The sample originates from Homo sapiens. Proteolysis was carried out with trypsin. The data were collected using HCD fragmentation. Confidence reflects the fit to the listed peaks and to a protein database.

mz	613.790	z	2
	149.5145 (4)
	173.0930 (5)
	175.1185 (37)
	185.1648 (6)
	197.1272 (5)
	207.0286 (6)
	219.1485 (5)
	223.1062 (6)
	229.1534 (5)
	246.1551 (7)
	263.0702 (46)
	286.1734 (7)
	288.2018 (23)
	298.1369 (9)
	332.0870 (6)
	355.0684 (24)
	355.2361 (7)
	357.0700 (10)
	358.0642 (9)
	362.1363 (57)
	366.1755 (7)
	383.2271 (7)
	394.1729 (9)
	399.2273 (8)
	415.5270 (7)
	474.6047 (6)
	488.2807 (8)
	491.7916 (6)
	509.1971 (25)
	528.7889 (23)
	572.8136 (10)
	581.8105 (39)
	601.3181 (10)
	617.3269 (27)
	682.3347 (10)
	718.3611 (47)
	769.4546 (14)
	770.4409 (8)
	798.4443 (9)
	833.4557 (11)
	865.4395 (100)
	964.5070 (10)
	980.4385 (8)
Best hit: M[Oxidation]DVFTEAELR - firm, 99%
Modifications: oxidation on M1
Monoisotopic mass: 1225.5649 Da
Backbone bonds with an ion: 6 of 9
Protein: Conserved oligomeric Golgi complex subunit 8 (COG8, Q96MW5)
Position in protein: 235-244
Observed mass: 1225.565 Da
Fragment assignments:
m/z 175.1185: y1
m/z 288.2018: y2
m/z 488.2807: y4
m/z 617.3269: y5
m/z 865.4395: y7
m/z 964.5070: y8
m/z 263.0702: b2
m/z 362.1363: b3
m/z 298.1369: b3-64